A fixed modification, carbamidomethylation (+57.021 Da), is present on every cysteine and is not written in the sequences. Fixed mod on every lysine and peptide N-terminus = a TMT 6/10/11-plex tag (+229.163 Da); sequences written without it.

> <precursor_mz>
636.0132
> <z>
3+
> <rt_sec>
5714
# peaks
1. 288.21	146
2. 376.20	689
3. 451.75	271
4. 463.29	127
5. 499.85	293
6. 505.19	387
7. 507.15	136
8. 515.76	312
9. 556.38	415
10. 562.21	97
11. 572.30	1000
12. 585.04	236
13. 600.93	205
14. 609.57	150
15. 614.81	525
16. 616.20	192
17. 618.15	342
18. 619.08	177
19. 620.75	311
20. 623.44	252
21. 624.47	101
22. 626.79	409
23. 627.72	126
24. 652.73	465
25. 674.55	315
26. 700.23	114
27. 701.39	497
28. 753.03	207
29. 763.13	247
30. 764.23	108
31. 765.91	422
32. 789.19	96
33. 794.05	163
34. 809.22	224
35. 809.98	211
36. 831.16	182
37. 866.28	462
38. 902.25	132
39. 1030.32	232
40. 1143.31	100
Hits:
- LEEVMAQLEEEK (99%)
Modifications: only the fixed ones | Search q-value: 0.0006 | Organism: Mus musculus
Fragment annotation: b8++ 572.30, y1 376.20, b10++ 701.39, b11++ 765.91, y2 505.19, b7++ 515.76, b6++ 451.75, y4 763.13, b7 1030.32, y3-H2O 616.20, b5 831.16, b6 902.25, b4 700.23, y4 isotope 764.23, b8 1143.31

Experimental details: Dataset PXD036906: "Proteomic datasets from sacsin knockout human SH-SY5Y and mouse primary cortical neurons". The sample was taken from Mus musculus. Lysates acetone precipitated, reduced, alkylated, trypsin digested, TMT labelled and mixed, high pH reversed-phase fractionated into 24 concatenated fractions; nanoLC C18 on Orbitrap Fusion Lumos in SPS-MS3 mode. Proteins were subjected to digestion with trypsin. Fragmentation: CID. Expect fragment mass errors of up to 0.5 m/z.